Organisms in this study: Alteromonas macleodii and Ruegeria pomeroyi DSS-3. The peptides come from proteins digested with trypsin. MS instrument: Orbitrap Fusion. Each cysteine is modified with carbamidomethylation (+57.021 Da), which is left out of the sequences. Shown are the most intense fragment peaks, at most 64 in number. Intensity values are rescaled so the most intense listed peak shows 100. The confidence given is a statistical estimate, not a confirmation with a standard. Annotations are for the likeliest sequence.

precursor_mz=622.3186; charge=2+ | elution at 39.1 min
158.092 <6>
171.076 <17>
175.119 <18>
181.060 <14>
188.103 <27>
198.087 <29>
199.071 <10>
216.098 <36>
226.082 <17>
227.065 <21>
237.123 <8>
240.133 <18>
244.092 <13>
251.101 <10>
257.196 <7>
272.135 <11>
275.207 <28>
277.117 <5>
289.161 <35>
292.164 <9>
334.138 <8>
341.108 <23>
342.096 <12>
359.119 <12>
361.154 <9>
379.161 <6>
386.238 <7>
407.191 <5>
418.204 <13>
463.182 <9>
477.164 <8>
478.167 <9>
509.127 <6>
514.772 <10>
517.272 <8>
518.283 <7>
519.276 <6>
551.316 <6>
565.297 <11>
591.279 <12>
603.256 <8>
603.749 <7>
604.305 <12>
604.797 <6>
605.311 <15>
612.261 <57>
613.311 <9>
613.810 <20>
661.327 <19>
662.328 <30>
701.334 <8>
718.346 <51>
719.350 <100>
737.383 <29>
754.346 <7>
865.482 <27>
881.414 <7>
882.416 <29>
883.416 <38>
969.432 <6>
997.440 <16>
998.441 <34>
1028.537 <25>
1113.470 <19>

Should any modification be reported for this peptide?
No modification to report.

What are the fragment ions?
y2 (275.207), y4 (551.316), y6 (737.383), y7 (865.482), y8 (1028.537), y8++ (514.772), y9++ (565.297), b2 (216.098), b3 (379.161), b8 (969.432), y2-H2O (257.196), y3-H2O (386.238), b2-H2O (198.087), b2-NH3 (199.071), b3-H2O (361.154), a2 (188.103), p-H2O++ (613.311), p-NH3++ (613.810), DAF internal (334.138), YKD internal (407.191), DAFE internal (463.182)

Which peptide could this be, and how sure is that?
* NTYKDAFEKK (confidence 99%)